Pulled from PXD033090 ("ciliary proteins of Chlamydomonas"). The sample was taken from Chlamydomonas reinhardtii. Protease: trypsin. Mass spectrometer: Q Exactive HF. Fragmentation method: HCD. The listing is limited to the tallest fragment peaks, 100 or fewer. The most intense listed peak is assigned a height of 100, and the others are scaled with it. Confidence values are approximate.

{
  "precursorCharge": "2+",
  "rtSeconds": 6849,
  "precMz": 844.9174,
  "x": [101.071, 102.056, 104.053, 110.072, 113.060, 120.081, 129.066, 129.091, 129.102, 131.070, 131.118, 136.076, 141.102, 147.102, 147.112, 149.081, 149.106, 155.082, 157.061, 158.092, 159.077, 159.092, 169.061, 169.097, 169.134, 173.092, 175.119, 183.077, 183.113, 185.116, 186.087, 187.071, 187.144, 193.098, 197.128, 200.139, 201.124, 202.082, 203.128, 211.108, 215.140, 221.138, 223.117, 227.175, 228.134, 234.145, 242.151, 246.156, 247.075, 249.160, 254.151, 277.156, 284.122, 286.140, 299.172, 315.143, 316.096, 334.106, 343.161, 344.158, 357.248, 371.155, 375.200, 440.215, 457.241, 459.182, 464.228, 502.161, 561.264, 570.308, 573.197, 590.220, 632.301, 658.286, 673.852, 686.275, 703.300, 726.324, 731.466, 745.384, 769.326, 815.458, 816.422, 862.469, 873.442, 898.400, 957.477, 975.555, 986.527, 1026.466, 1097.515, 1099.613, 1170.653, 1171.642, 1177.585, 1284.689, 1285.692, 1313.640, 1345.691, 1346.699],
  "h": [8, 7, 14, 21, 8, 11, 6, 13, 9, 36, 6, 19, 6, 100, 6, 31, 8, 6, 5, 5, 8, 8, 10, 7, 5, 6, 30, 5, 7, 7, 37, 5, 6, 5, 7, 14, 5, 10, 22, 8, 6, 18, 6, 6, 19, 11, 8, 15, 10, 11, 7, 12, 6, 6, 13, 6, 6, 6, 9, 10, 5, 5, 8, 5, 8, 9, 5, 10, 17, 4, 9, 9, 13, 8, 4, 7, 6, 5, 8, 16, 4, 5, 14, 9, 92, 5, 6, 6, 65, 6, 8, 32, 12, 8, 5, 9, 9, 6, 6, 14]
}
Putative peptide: MDSANALIGALAGEEAR [0.99]
Chemical formula: C69H117N21O26S
Mass error: +0.2 ppm
Share of listed intensity explained: 37%
Bonds covered: 14 of 16
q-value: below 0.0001
Precursor neutral mass: 1687.820 Da
Ion assignments: imm. E 102.06, imm. M 104.05, y1-NH3 158.09, y1 175.12, int. IGA 242.15, y2 246.16, b2 247.08, int. NAL 299.17, b3-H2O 316.10, b3 334.11, int. SANA 344.16, y3 375.20, b5-NH3 502.16, y5 561.26, b6-NH3 573.20, b6 590.22, y6 632.30, b7-NH3 686.28, y7 745.38, y8 816.42, y9 873.44, y10 986.53, y11 1099.61, y12 1170.65, y13 1284.69, y13 M+1 1285.69